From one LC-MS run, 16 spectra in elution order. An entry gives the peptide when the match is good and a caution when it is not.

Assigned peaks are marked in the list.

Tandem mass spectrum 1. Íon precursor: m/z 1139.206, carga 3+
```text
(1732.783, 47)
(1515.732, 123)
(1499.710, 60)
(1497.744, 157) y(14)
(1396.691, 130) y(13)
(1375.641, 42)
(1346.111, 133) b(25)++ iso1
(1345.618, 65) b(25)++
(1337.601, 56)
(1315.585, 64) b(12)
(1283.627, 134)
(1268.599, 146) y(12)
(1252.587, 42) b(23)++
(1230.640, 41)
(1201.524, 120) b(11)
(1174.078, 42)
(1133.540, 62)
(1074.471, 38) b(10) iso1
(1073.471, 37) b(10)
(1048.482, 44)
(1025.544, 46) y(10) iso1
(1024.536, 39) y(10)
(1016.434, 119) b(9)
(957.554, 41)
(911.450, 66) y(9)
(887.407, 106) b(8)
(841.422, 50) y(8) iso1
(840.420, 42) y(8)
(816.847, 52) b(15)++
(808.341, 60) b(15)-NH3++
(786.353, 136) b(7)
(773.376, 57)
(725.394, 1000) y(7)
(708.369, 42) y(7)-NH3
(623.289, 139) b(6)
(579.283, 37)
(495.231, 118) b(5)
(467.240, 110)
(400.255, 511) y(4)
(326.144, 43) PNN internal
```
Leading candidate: VGSNHQYTEGQNSETVSVTKEDIADPNNPGVK as its M+1 isotope
Confidence: 0.99
PTMs: none | Elemental formula: C142H224N42O56 | Monoisotopic mass: 3413.5971 Da | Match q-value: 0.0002

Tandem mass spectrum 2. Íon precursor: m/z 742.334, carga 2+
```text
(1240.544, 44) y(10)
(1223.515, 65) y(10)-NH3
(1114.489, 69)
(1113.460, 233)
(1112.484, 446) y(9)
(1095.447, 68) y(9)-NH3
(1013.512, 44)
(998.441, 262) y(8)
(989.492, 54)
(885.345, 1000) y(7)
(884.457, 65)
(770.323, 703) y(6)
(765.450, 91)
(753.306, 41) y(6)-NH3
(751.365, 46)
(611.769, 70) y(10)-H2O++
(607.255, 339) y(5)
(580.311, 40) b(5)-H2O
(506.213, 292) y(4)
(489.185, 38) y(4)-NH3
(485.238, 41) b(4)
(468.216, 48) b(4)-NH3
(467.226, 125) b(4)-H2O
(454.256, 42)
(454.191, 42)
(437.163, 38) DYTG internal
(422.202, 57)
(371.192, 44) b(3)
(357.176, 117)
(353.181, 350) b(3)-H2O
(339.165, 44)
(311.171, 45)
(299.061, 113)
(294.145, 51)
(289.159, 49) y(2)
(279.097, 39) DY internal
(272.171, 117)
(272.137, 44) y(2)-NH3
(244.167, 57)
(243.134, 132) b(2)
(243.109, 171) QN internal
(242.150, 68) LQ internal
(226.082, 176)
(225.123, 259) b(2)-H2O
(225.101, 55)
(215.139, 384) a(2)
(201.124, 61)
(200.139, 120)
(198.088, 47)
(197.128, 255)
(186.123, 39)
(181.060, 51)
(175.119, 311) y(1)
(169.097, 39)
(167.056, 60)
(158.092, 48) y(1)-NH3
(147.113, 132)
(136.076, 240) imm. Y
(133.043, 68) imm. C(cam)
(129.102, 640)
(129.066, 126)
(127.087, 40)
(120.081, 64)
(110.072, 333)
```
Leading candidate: ELQNIDYTGC[+57.0215]NR as its M+1 isotope
Confidence: 0.99
PTMs: carbamidomethylation on C10 | Elemental formula: C60H95N19O23S | Monoisotopic mass: 1481.6569 Da | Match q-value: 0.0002

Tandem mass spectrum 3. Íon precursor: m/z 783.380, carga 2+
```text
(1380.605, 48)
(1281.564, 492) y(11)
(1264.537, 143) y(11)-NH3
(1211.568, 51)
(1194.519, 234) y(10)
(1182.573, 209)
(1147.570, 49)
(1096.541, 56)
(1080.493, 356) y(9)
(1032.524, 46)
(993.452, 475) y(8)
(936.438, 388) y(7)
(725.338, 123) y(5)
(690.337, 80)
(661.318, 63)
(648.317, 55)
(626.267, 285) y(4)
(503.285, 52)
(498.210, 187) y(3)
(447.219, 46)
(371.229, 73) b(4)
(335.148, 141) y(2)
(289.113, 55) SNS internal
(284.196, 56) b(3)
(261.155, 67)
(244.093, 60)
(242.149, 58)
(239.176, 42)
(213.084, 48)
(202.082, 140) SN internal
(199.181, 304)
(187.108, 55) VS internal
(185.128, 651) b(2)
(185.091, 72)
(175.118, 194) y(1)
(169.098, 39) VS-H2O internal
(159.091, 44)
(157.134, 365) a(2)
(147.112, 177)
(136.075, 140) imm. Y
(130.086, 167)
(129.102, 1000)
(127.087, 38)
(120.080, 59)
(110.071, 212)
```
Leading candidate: ALVSNSGPNVQYC[+57.0215]R as its M+1 isotope
Confidence: 0.99
PTMs: carbamidomethylation on C13 | Elemental formula: C65H105N21O22S | Monoisotopic mass: 1563.7464 Da | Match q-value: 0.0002

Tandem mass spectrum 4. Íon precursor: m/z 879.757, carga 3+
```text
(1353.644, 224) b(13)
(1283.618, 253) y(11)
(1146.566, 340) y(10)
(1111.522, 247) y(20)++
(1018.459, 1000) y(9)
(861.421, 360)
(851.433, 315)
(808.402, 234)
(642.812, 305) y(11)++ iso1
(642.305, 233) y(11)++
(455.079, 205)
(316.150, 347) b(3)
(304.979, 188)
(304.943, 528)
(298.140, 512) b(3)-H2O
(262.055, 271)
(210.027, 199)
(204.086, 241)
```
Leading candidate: VDTVMNHASLAVDHKGDVNDQGWK as its M+1 isotope
Confidence: 0.60

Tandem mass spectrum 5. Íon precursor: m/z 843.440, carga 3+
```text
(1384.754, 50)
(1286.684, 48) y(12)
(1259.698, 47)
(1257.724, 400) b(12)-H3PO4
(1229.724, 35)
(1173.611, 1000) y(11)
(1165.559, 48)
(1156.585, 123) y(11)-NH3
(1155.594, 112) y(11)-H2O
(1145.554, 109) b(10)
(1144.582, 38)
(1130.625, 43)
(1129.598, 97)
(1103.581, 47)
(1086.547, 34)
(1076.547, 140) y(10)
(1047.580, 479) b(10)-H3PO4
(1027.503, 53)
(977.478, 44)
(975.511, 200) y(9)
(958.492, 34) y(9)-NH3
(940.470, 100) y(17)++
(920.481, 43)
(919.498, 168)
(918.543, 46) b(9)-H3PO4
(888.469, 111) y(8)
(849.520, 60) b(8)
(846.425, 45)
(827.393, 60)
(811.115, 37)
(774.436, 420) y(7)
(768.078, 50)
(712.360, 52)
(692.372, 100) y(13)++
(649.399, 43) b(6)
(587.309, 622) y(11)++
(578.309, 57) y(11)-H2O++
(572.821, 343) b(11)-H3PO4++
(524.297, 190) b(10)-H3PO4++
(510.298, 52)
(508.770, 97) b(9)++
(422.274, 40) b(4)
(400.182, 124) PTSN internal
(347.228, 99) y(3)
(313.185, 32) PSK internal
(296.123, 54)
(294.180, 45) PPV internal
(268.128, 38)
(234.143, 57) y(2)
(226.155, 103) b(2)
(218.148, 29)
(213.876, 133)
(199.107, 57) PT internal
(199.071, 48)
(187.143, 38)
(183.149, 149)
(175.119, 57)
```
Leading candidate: KPPVVQTVS[+79.9663]EPLPTSNPSKDLSK
Confidence: 0.95
PTMs: phosphorylation on S9 | Elemental formula: C108H183N28O39P | Monoisotopic mass: 2527.2935 Da | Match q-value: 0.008

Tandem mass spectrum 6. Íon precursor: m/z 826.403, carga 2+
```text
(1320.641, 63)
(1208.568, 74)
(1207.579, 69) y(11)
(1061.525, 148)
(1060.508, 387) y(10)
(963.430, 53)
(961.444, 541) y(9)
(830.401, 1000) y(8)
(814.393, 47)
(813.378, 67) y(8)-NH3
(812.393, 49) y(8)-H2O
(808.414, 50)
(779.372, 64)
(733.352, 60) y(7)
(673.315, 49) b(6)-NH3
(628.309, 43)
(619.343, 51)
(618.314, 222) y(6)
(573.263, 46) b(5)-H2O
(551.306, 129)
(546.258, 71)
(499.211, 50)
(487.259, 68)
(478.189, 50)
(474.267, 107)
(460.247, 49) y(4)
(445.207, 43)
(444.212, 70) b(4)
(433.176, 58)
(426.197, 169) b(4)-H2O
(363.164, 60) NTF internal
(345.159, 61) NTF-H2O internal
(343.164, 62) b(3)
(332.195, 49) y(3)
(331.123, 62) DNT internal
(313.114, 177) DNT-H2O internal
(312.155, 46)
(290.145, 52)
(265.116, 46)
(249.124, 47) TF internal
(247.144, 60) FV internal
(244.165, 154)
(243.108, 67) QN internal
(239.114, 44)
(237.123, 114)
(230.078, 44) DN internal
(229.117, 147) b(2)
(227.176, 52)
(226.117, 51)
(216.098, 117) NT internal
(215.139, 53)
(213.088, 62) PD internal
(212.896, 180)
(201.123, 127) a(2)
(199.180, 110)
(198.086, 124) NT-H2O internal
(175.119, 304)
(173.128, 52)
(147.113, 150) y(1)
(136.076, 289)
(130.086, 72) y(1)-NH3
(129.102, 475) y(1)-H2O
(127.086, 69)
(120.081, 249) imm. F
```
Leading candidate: LDNTFVMPDSAQNAK as its M+1 isotope
Confidence: 0.90
PTMs: none | Elemental formula: C70H111N19O25S | Monoisotopic mass: 1649.7719 Da | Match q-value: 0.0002

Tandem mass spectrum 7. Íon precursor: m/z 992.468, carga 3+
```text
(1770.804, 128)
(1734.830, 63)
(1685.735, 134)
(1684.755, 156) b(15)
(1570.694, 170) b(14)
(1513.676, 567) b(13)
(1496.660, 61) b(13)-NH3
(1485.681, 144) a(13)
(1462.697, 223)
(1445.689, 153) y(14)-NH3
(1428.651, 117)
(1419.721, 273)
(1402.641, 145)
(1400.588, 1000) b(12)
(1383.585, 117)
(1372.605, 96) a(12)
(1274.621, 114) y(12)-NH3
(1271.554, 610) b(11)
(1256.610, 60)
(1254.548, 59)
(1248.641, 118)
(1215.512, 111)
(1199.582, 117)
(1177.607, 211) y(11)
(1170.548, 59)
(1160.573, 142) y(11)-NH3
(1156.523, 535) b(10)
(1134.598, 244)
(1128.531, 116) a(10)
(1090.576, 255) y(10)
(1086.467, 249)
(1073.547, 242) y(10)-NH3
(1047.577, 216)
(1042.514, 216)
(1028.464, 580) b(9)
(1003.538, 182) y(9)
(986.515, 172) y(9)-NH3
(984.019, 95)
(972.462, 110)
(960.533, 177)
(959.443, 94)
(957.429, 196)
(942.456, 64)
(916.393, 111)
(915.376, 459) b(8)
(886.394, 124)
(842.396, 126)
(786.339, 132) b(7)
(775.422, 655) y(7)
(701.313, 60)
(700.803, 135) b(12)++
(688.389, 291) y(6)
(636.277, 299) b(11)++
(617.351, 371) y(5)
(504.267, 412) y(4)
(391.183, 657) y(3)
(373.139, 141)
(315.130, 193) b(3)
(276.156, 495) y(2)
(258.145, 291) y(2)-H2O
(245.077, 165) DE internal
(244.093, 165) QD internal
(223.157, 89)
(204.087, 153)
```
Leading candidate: NAEAERDELQDEIGNNSSGK[+43.0058]SALLDEK
Confidence: 0.90
PTMs: carbamylation on K20 | Elemental formula: C119H195N37O52 | Monoisotopic mass: 2974.3752 Da | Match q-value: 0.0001

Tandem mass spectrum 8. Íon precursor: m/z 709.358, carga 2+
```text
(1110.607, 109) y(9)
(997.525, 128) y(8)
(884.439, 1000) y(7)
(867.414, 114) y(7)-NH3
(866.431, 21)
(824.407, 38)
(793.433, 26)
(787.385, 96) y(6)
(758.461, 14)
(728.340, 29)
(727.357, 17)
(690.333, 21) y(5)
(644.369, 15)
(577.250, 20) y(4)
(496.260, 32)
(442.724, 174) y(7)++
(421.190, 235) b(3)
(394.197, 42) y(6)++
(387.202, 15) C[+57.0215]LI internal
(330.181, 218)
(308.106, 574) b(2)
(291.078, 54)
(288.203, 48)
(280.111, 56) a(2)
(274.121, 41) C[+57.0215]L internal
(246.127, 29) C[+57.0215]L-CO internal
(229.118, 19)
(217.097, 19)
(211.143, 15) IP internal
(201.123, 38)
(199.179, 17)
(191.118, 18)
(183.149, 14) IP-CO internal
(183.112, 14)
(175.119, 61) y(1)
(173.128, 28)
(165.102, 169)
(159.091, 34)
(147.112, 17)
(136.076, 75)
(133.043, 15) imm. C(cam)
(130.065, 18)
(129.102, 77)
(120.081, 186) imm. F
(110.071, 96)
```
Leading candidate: FC[+57.0215]LIPPLC[+57.0215]QNR
Confidence: 0.75

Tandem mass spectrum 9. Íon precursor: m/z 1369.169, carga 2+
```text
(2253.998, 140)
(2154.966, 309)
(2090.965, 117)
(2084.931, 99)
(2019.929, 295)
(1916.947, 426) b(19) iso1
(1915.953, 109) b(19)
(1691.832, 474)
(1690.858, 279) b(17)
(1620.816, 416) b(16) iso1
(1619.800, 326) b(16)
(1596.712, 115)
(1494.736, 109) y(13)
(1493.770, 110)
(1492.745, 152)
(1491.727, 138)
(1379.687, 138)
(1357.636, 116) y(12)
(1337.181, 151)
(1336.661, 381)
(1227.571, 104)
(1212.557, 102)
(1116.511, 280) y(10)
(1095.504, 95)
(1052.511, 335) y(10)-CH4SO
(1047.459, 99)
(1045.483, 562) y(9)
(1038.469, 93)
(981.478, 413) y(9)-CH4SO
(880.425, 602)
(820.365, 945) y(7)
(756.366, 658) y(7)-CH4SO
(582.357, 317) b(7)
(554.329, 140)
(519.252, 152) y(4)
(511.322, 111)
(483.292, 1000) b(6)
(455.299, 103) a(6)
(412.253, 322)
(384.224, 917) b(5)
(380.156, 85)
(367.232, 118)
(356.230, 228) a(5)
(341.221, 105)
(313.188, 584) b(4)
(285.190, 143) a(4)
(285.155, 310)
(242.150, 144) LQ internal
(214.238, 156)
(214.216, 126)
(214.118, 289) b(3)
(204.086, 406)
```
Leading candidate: AAAVAVVAGDEWTHLQAPQPGM[+15.9949]WEGK as its M+2 isotope
Confidence: 0.70
Lower-ranked matches: AAAVAVVAGDEWTHLQ[+0.9840]APQPGM[+15.9949]WEGK as its M+1 isotope, 0.10; AAAVAVVAGDEWTHLQAPQP[+15.9949]GMWEGK as its M+2 isotope, 0.10

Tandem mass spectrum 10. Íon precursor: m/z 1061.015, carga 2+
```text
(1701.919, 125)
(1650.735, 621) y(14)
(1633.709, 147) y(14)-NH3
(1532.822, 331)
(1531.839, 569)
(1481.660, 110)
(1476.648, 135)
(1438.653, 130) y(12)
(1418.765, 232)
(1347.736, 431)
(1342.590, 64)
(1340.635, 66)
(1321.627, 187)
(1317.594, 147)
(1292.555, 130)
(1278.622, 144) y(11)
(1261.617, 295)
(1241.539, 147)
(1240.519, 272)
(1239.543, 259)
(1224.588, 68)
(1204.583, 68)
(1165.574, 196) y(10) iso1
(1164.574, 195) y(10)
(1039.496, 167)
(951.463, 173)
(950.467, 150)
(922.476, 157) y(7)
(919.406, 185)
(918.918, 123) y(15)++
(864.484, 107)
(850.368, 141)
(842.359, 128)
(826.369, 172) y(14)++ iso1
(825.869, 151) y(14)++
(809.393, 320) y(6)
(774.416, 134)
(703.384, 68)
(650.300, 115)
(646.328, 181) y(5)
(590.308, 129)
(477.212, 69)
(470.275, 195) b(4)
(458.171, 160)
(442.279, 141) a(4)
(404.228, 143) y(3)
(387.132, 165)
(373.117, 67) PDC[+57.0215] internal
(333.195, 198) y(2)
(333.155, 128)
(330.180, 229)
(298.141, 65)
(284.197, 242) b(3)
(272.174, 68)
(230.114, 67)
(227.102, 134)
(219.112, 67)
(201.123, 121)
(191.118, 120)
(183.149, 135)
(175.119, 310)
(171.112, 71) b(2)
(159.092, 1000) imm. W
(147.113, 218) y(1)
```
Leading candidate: LGIWPDC[+57.0215]NGGQIYNQAWK as its M+1 isotope
Confidence: 0.90
PTMs: carbamidomethylation on C7 | Elemental formula: C96H138N26O27S | Monoisotopic mass: 2118.9945 Da | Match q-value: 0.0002

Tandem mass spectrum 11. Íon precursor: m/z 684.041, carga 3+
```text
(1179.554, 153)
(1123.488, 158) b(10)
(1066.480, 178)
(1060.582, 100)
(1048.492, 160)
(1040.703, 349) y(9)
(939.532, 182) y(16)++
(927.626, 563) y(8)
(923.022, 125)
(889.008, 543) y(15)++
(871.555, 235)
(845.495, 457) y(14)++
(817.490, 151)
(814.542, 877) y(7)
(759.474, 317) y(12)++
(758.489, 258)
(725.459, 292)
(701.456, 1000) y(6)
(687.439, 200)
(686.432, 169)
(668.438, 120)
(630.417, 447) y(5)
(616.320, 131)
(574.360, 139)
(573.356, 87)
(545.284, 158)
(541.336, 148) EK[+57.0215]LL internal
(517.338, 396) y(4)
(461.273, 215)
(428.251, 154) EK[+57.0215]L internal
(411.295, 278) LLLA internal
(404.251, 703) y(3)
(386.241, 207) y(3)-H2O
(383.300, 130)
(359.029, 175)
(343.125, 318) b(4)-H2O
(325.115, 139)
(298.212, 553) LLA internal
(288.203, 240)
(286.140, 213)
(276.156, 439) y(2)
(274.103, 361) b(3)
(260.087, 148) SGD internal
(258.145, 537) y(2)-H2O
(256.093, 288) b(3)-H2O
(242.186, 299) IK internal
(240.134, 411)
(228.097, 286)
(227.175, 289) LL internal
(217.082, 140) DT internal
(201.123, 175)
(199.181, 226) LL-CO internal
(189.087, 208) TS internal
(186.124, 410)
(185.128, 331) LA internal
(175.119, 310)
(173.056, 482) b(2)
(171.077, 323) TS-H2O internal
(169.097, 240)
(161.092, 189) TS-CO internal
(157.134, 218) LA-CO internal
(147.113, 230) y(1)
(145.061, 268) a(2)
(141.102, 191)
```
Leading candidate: GDTSGDYEK[+57.0215]LLLALIKEK
Confidence: 0.65
Lower-ranked matches: GDTSGDYE[+57.0215]KLLLALIKEK, 0.05
Same sequence; the site is what is uncertain.

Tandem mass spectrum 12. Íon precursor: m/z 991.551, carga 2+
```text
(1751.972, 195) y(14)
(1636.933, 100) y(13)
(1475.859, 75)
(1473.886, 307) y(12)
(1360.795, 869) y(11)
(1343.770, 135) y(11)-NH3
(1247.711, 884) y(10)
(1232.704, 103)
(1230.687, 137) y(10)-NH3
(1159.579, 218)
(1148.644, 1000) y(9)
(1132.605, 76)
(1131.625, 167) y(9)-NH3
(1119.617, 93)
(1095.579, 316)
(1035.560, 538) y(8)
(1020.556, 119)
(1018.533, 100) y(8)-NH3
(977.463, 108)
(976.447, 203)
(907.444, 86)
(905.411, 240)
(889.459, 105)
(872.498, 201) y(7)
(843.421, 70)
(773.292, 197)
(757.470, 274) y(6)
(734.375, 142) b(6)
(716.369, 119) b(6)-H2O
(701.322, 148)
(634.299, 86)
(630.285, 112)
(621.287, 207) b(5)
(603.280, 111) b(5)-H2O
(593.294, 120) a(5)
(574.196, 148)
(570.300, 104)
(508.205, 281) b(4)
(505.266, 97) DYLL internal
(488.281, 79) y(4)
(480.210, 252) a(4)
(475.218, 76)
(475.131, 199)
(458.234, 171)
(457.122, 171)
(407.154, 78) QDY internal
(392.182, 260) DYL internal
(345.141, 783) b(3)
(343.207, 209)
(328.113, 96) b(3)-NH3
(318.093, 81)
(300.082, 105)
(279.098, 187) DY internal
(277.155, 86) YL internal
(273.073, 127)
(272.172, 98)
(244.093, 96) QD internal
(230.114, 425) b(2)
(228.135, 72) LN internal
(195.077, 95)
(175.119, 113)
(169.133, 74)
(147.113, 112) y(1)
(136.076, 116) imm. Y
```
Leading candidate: TQDYLLVLYDRLNNLK as its M+1 isotope
Confidence: 0.90
PTMs: none | Elemental formula: C90H145N23O27 | Monoisotopic mass: 1980.0680 Da | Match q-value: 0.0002

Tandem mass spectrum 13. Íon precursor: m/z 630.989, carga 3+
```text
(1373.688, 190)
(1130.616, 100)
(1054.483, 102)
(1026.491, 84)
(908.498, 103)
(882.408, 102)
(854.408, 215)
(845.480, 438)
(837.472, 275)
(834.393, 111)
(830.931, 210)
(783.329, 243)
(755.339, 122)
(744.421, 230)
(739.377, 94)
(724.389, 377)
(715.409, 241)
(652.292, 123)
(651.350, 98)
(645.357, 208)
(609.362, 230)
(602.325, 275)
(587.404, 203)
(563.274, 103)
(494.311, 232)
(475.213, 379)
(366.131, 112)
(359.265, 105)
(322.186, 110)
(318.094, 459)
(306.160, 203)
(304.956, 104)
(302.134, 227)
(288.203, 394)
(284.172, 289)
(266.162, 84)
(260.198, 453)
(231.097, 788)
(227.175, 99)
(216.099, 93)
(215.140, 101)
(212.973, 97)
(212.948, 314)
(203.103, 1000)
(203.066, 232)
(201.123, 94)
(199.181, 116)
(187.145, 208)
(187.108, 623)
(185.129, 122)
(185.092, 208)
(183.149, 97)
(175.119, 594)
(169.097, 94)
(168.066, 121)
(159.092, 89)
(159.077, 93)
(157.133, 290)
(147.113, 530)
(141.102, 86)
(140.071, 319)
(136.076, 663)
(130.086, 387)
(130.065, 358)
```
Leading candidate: unknown

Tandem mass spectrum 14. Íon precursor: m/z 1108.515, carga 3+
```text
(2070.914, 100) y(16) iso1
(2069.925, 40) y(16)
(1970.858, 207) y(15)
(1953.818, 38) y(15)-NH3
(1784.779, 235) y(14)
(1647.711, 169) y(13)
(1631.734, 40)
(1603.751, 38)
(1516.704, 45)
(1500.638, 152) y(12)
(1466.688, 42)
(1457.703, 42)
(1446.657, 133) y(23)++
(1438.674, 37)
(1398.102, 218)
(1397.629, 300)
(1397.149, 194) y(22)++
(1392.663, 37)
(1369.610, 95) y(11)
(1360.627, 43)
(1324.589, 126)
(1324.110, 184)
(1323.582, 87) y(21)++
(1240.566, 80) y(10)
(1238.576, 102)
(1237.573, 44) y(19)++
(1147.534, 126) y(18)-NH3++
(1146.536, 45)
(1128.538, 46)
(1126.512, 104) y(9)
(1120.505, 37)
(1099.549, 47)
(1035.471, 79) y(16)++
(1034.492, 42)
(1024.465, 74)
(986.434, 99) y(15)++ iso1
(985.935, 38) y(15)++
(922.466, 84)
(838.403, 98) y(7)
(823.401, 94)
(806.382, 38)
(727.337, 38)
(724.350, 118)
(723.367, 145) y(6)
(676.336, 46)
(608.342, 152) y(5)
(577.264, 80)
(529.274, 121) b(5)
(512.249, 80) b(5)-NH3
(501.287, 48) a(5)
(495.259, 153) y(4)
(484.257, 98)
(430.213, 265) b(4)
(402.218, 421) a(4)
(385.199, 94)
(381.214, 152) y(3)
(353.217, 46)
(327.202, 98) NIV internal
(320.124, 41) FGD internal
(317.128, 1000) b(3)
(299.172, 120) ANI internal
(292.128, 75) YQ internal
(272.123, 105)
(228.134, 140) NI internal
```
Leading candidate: MANIVFGDYQLVWHFMENC[+57.0215]KDDINSFK as its M+2 isotope
Confidence: 0.99
PTMs: carbamidomethylation on C19 | Elemental formula: C150H217N37O43S3 | Monoisotopic mass: 3320.5093 Da | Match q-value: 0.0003

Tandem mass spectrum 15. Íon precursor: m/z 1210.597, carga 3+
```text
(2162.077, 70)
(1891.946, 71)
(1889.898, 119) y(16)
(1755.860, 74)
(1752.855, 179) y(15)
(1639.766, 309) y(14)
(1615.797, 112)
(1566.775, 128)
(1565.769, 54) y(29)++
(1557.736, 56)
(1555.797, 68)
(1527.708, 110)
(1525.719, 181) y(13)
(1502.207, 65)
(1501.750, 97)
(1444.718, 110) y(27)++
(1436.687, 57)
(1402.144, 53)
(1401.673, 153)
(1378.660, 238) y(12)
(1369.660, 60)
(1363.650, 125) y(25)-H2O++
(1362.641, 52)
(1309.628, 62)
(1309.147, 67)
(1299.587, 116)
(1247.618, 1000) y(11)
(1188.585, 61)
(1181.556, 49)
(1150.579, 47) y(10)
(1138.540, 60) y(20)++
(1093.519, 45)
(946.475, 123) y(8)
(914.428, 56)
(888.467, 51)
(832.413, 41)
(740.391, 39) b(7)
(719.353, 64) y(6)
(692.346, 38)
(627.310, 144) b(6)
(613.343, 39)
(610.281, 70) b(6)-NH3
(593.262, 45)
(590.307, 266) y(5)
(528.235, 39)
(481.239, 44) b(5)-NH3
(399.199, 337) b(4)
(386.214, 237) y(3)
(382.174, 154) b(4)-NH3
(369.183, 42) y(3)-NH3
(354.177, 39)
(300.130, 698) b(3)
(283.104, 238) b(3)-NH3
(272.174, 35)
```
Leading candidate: NGQVVEISGQGGLLDAAEHLNFMPGFNLEGFPNR as its M+2 isotope
Confidence: 0.90
Lower-ranked matches: NGQVVEISGQ[+0.9840]GGLLDAAEHLNFMPGFNLEGFPNR as its M+1 isotope, 0.05
Either deamidation, or the instrument picked a heavier isotope.
PTMs: none | Elemental formula: C160H243N45O50S | Monoisotopic mass: 3626.7576 Da | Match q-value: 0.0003

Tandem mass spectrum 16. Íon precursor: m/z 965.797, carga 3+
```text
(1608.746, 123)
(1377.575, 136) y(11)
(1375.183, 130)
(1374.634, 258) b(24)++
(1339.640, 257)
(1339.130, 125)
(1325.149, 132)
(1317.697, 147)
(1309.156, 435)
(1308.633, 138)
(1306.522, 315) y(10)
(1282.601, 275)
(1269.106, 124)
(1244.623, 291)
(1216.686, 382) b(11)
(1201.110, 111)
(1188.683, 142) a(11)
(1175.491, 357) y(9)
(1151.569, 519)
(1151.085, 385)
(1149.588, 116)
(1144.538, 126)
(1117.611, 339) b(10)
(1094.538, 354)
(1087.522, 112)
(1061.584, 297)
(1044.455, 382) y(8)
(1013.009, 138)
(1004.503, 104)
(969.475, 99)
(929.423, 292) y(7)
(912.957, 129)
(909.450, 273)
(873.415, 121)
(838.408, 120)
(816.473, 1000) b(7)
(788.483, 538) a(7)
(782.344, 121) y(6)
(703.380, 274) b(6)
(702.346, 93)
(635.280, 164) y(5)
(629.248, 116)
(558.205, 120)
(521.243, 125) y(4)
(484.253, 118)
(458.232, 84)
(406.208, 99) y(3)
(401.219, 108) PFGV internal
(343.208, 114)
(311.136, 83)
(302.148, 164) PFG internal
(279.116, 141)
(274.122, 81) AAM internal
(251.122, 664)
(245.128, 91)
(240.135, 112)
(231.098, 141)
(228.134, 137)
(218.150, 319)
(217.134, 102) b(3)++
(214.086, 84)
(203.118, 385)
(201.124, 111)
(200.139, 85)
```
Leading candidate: RLYVGNIPFGVTEAAMMDFFNDQMK as its M+1 isotope
Confidence: 0.99
PTMs: none | Elemental formula: C130H196N32O37S3 | Monoisotopic mass: 2893.3601 Da | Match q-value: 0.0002

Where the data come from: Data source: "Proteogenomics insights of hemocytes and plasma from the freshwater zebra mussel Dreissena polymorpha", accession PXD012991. Organism(s): Dreissena polymorpha. Enzymatic digestion was performed using trypsin. Mass spectrometer used: Q Exactive.